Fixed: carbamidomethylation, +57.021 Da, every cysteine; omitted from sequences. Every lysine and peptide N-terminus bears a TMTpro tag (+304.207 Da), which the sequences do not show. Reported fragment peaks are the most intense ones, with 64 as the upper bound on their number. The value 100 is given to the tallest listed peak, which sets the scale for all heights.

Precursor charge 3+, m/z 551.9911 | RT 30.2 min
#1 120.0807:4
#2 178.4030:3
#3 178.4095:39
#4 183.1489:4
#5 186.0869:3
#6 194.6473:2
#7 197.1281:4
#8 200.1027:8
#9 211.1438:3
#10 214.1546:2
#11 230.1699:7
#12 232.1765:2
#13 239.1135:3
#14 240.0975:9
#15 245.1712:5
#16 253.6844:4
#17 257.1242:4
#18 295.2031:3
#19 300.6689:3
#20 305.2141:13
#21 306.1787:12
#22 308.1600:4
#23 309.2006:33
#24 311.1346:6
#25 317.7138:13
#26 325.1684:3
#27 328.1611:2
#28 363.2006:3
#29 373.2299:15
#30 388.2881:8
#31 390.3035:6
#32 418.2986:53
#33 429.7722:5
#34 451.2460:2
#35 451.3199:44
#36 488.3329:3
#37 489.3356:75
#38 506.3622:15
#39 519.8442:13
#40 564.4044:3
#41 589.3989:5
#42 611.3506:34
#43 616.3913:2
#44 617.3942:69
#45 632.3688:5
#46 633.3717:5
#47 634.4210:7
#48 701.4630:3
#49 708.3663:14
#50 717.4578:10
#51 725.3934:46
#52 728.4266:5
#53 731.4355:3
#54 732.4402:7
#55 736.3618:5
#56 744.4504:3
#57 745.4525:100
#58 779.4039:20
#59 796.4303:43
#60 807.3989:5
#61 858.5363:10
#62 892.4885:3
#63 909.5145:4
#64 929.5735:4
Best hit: LAQQIANCK - secure
Mods: only the fixed ones | Elemental formula: C59[13C]14H126N16[15N]4O20S | Precursor error: -0.9 ppm | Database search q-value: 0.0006 | Protein match: E3 ubiquitin-protein ligase Midline-1 (MID1, O15344) | Measured neutral mass: 1652.951 Da | Residues whose order the peaks leave open: none
Fragment ions:
- 451.3199: y1
- 611.3506: y2
- 306.1787: y2++
- 725.3934: y3
- 363.2006: y3++
- 796.4303: y4
- 909.5145: y5
- 418.2986: b1
- 489.3356: b2
- 617.3942: b3
- 745.4525: b4
- 858.5363: b5
- 929.5735: b6
- 708.3663: y3-NH3
- 779.4039: y4-NH3
- 892.4885: y5-NH3
- 728.4266: b4-NH3
- 390.3035: a1
- 589.3989: a3
- 717.4578: a4
- 186.0869: AN internal
- 200.1027: AQ internal
- 257.1242: QQ internal
- 328.1611: AQQ internal
- 305.2141: cleaved tag

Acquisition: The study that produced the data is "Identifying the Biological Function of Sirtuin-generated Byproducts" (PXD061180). The sample was obtained from Homo sapiens. Proteins were digested with trypsin. MS2 spectra: HCD, acquired on Orbitrap Fusion Lumos.